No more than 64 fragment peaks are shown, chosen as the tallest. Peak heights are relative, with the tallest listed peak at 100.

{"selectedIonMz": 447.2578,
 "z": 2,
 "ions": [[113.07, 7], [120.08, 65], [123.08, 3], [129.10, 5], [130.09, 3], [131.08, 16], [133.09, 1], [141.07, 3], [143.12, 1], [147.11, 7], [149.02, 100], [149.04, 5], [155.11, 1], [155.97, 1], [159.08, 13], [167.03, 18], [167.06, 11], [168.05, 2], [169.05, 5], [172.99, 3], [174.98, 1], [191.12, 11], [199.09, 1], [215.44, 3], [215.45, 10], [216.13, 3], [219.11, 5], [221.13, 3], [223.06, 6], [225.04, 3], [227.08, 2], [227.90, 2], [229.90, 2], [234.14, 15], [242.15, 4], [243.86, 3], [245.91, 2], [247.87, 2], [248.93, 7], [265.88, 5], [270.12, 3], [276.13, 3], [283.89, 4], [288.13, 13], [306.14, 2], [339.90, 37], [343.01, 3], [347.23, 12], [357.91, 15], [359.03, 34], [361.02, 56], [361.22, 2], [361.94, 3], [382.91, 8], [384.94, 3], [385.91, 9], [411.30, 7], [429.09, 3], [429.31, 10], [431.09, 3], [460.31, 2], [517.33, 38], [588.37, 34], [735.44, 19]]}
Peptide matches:
1) GTFAGILSK (almost certain)
Modified residues: none
Chemical formula: C41H68N10O12
Theoretical neutral mass: 892.5018 Da
Mass error: -0.9 ppm
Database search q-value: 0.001
From protein: Glycogen operon protein GlgX (glgX, P73608)
Position in protein: 184-192
Organism: Synechocystis sp.
Observed mass: 892.501 Da
Explained peaks: 120.08 imm. F, 129.10 y1-H2O, 130.09 y1-NH3, 131.08 a2, 141.07 b2-H2O, 147.11 y1, 159.08 b2, 216.13 y2-H2O, 234.14 y2, 242.15 internal AGI, 276.13 internal FAG, 288.13 b3-H2O, 306.14 b3, 347.23 y3, 460.31 y4, 517.33 y5, 588.37 y6, 735.44 y7

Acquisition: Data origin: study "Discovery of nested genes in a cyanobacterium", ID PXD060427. The sample is from Synechocystis sp. PCC 6803. Sample conditions: strain: PCC 6803 wild type; material: cells; genotype: wild type carrying rhamnose-inducible FLAG-tagged protein plasmid; medium: CD medium, high-density cultivation; time: 24 h after rhamnose induction; extract: anti-FLAG co-immunoprecipitation eluate. Digest: trypsin. Acquired on Q Exactive HF. Note that fragments of known charge are reported as if singly charged.